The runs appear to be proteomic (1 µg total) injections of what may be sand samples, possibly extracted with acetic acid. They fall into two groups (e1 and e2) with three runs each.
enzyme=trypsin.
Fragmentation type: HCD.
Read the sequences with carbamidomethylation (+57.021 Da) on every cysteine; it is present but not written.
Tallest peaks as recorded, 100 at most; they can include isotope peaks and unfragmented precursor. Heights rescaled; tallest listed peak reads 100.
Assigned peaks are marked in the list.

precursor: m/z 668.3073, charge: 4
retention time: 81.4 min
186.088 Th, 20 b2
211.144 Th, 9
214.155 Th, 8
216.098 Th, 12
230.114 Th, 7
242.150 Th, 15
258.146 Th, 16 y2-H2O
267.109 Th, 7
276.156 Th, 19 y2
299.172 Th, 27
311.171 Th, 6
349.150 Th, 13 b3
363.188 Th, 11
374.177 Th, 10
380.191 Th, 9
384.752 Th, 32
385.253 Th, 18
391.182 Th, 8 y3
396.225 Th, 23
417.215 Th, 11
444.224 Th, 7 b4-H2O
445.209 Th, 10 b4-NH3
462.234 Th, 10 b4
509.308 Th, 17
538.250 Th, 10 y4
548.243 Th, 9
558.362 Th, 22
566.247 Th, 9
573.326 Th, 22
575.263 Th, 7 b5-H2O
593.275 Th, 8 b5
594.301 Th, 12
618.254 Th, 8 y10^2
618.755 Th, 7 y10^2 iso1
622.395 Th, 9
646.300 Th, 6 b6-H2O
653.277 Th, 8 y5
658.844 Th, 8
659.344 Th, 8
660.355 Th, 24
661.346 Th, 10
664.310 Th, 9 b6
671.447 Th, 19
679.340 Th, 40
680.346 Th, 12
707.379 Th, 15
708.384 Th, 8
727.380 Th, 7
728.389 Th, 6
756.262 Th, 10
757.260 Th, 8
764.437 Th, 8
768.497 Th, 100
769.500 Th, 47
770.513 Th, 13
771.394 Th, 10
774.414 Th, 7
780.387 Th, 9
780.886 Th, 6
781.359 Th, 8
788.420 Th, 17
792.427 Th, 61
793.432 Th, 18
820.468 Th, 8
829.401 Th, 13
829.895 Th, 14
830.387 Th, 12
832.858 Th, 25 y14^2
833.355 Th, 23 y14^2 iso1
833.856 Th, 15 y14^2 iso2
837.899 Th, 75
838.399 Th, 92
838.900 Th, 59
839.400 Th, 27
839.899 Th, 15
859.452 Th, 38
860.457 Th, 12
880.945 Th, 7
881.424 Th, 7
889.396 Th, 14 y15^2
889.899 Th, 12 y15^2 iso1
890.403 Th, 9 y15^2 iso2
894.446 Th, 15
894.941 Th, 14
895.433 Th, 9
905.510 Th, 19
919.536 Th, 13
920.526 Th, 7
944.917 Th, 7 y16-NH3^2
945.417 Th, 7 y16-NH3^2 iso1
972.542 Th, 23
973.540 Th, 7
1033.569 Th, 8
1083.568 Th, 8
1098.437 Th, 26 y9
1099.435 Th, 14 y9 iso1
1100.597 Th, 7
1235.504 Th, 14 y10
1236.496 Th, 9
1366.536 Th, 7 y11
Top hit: QGYIMATQIGQIMHGMEQDFDEK (very strong, 99%)
Mods: none
Precursor error: +2.9 ppm
Cleavages seen: 14 of 22
Observed mass: 2669.200 Da
Residues the ladder does not order: Q1-G2, T7-Q8, G10-I12, G15-Q18, E22-K23